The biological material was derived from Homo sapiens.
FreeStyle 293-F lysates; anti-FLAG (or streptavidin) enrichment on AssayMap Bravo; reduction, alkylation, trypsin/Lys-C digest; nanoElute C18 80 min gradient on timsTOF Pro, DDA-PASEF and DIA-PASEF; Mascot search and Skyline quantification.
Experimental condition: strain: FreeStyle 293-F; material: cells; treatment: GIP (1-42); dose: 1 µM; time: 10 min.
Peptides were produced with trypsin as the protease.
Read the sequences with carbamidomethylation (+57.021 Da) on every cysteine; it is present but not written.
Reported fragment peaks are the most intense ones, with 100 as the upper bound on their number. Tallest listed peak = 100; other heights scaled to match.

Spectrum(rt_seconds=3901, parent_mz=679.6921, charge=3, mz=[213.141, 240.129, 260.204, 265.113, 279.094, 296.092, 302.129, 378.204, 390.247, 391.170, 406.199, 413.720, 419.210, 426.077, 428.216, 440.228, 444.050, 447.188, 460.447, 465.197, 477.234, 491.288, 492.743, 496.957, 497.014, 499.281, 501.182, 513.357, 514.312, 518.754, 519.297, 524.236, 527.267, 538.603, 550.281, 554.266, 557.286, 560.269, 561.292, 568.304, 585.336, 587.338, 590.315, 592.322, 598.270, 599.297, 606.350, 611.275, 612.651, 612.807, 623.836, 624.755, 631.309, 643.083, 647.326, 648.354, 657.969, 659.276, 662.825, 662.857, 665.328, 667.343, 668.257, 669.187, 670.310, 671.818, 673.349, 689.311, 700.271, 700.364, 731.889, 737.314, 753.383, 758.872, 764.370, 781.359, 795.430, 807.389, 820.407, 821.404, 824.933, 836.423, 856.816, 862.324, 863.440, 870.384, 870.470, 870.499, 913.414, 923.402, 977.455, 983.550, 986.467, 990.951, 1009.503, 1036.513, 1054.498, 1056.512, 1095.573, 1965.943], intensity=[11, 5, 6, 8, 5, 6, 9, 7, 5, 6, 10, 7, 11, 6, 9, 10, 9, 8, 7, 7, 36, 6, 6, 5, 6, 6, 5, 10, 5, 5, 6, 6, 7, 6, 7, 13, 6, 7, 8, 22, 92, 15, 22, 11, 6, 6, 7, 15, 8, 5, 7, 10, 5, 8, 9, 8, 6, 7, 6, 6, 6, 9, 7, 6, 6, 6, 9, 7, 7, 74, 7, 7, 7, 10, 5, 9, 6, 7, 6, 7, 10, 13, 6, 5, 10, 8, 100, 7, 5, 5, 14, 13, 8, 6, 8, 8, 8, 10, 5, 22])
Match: LAYELYTEALGIDPNNIK
P(correct): 0.90
Competing matches: none found
Formula: C93H145N21O30 | Monoisotopic mass: 2036.0466 Da | Explained intensity: 40% | Cleavages seen: 8 of 17 | Protein: DnaJ homolog subfamily C member 7 (DNAJC7, Q99615) | Position in protein: 274-291 | Observed mass: 2036.054 Da
Assignments: internal LYT = 378.204, internal YEL = 406.199, internal YTEA = 465.197, b4 = 477.234, y5-NH3 = 568.304, y5 = 585.336, b5 = 590.315, y11²⁺ = 592.322, y6 = 700.364, b6 = 753.383, y7-H2O = 795.430, b7-H2O = 836.423, y8 = 870.470, y9 = 983.550, b9 = 1054.498